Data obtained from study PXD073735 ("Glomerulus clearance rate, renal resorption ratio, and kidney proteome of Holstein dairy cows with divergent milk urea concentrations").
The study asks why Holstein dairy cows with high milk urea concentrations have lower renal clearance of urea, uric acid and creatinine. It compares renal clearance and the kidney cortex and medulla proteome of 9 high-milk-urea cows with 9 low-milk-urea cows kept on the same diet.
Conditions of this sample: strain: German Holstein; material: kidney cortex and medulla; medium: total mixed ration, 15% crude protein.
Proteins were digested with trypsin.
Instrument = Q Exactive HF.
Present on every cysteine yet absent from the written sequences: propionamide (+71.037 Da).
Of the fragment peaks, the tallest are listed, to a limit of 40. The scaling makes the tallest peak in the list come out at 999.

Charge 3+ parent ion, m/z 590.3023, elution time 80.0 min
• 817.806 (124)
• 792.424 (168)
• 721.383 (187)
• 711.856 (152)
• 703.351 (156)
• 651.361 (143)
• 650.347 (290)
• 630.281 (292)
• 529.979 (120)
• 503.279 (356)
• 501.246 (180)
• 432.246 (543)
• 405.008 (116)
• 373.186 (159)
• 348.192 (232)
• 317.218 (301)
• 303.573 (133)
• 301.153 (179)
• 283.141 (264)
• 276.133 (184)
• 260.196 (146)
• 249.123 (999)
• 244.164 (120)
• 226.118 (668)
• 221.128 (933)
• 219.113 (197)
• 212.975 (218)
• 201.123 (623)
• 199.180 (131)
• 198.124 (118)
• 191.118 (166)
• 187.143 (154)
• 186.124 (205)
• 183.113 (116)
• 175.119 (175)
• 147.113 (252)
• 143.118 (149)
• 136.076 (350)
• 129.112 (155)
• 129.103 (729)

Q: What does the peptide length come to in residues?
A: Its length is 16 residues.

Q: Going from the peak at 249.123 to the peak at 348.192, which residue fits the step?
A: Difference 99.069, in line with valine (V) (residue mass 99.068).

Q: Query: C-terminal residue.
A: Leucine or isoleucine (L/I)

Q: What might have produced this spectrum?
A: TFVPQFQEAAFAN[Deamidated]GKL - 0.99

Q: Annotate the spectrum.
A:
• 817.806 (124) ?
• 792.424 (168) y8
• 721.383 (187) y7
• 711.856 (152) ?
• 703.351 (156) b6-NH3
• 651.361 (143) ?
• 650.347 (290) y6
• 630.281 (292) ?
• 529.979 (120) ?
• 503.279 (356) y5
• 501.246 (180) int PQFQ
• 432.246 (543) y4
• 405.008 (116) ?
• 373.186 (159) int PQF
• 348.192 (232) b3
• 317.218 (301) y3
• 303.573 (133) ?
• 301.153 (179) int N[Deamidated]GK
• 283.141 (264) ?
• 276.133 (184) ?
• 260.196 (146) y2
• 249.123 (999) b2
• 244.164 (120) ?
• 226.118 (668) ?
• 221.128 (933) a2
• 219.113 (197) ?
• 212.975 (218) ?
• 201.123 (623) ?
• 199.180 (131) ?
• 198.124 (118) ?
• 191.118 (166) ?
• 187.143 (154) ?
• 186.124 (205) ?
• 183.113 (116) ?
• 175.119 (175) ?
• 147.113 (252) ?
• 143.118 (149) ?
• 136.076 (350) ?
• 129.112 (155) ?
• 129.103 (729) ?

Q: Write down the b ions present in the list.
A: b2 and b3.

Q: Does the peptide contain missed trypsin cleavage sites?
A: 1 skipped, after K15.

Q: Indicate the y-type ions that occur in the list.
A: y2, y3, y4, y5, y6, y7 and y8.

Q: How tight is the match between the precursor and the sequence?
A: Computed m/z 590.3017, giving +1.1 ppm error.